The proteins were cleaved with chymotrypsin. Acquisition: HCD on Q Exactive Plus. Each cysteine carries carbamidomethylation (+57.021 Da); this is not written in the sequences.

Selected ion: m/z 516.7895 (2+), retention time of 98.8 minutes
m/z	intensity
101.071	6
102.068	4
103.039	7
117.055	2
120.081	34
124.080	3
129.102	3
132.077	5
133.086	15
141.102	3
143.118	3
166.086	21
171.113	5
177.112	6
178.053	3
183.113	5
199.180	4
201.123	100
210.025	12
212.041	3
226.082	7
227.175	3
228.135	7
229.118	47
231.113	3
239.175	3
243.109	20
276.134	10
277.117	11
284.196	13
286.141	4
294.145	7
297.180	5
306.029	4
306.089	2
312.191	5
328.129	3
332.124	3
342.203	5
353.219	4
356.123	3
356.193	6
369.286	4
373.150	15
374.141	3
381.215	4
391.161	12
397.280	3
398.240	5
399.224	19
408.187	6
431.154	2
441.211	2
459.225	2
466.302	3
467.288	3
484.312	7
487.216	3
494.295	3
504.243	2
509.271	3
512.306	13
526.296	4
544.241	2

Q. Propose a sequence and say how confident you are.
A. DLLGLINQF [99%]

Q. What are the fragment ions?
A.
mz,ion
166.086,y1
294.145,y2
408.187,y3
229.118,b2
342.203,b3
399.224,b4
512.306,b5
276.134,y2-H2O
277.117,y2-NH3
391.161,y3-NH3
504.243,y4-NH3
381.215,b4-H2O
494.295,b5-H2O
201.123,a2
484.312,a5
143.118,LG-CO internal
171.113,LG internal
199.180,LL-CO internal
227.175,LL internal
228.135,IN internal
243.109,NQ internal
284.196,LLG internal
356.193,INQ internal
397.280,LLGL internal
398.240,GLIN internal
101.071,immonium Q
120.081,immonium F

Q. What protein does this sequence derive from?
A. G-protein coupled receptor 37-like 1 (GPR37L1, O60883), residues 395 to 403.

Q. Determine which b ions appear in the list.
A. b2, b3, b4 and b5.

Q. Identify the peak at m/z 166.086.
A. For m/z 166.086, the assignment is y1: the last residue (F), charge 1+.

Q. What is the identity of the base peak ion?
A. The ion observed at m/z 201.123 is a2. It represents the first 2 residues (DL), charge 1+, minus CO.